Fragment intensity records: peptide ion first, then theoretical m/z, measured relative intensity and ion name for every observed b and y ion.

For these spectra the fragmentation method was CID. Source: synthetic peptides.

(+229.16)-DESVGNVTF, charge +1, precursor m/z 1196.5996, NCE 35
```
* pic 930.473 / 100 b(7)
* pic 831.405 / 76 b(6)
* pic 1031.521 / 48 b(8)
* pic 660.340 / 26 b(4)
* pic 561.272 / 18 b(3)
* pic 474.240 / 14 b(2)
* pic 717.362 / 13 b(5)
* pic 345.197 / 4 b(1)
* pic 852.410 / 1 y(8)
```

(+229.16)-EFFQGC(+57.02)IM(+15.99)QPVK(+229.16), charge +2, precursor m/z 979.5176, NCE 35
```
* pic 572.397 / 100 y(3)
* pic 781.408 / 49 b(4)
* pic 376.276 / 41 y(1)
* pic 1386.638 / 37 b(9)
* pic 1111.544 / 33 b(7)
* pic 1177.627 / 29 y(8)
* pic 653.350 / 27 b(3)
* pic 506.281 / 26 b(2)
* pic 1582.760 / 25 b(11)
* pic 998.460 / 23 b(6)
* pic 847.491 / 19 y(5)
* pic 1258.580 / 16 b(8)
* pic 838.430 / 15 b(5)
* pic 359.213 / 14 b(1)
* pic 700.456 / 13 y(4)
* pic 1305.686 / 11 y(9)
* pic 1452.754 / 11 y(10)
* pic 1120.606 / 9 y(7)
* pic 1599.823 / 8 y(11)
* pic 960.575 / 7 y(6)
* pic 475.344 / 5 y(2)
* pic 800.415 / 3 y(11)^2
* pic 1483.691 / 2 b(10)
* pic 726.881 / 1 y(10)^2
```

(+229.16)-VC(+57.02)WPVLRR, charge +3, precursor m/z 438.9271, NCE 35
```
* pic 489.269 / 100 b(2)
* pic 570.831 / 89 b(7)^2
* pic 675.349 / 68 b(3)
* pic 320.716 / 58 y(5)^2
* pic 175.119 / 38 y(1)
* pic 543.373 / 31 y(4)
* pic 640.425 / 30 y(5)
* pic 444.304 / 24 y(3)
* pic 329.239 / 17 b(1)
* pic 493.771 / 17 y(7)^2
* pic 413.756 / 8 y(6)^2
* pic 871.470 / 7 b(5)
* pic 331.220 / 6 y(2)
* pic 984.554 / 5 b(6)
* pic 222.656 / 4 y(3)^2
* pic 986.535 / 3 y(7)
* pic 272.190 / 2 y(4)^2
```

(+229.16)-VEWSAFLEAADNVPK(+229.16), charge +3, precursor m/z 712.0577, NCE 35
```
* pic 473.328 / 100 y(2)
* pic 376.276 / 6 y(1)
* pic 472.274 / 6 y(7)^2
* pic 572.397 / 6 y(3)
* pic 801.467 / 4 y(5)
* pic 802.430 / 4 b(5)
* pic 949.498 / 4 b(6)
* pic 686.440 / 3 y(4)
* pic 1062.582 / 3 b(7)
* pic 1191.625 / 3 b(8)
* pic 644.361 / 1 b(3)
* pic 702.390 / 1 y(11)^2
* pic 872.504 / 1 y(6)
```